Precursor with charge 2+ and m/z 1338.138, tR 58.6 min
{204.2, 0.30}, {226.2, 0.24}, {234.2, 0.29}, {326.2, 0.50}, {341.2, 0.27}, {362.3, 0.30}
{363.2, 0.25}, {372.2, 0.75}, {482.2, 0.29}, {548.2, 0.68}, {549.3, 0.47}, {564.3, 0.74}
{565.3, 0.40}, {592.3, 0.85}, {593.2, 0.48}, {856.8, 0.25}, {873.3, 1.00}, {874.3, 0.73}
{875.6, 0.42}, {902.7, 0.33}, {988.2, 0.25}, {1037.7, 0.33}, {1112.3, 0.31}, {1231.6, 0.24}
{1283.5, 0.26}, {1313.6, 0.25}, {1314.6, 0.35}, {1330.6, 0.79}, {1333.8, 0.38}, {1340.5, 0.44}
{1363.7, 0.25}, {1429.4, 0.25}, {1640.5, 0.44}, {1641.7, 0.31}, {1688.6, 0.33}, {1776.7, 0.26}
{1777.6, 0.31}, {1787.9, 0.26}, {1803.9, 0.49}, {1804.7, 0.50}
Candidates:
#1 NLLNHPWIMQDYNYPVEWQSK 90%
Formula: C124H175N31O34S
Monoisotopic mass: 2674.2638 Da
Matched intensity: 29%
Bond coverage: 8 of 20
Protein match: Maternal embryonic leucine zipper kinase (MELK, Q14680)
Organism: Homo sapiens
Residues the ladder does not order: N1-L3, N4-H5, P6-W7, I8-D11, Y12-Y14, P15-E17, S20-K21
Annotation: 873.3 = y7, 592.3 = b5, 564.3 = a5, 548.2 = y4, 875.6 = b7, 362.3 = y3, 234.2 = y2, 341.2 = b3, 1313.6 = y10

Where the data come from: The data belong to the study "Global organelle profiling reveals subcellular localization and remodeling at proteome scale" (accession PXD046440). The study covers Homo sapiens and Human coronavirus OC43. Sample conditions: strain: HEK293; material: cells. The protein sample was treated with trypsin for digestion. The mass spectrometer used was Orbitrap Fusion Lumos, with HCD as the fragmentation method. Fragments were measured at unit resolution, so match them within 0.5 m/z.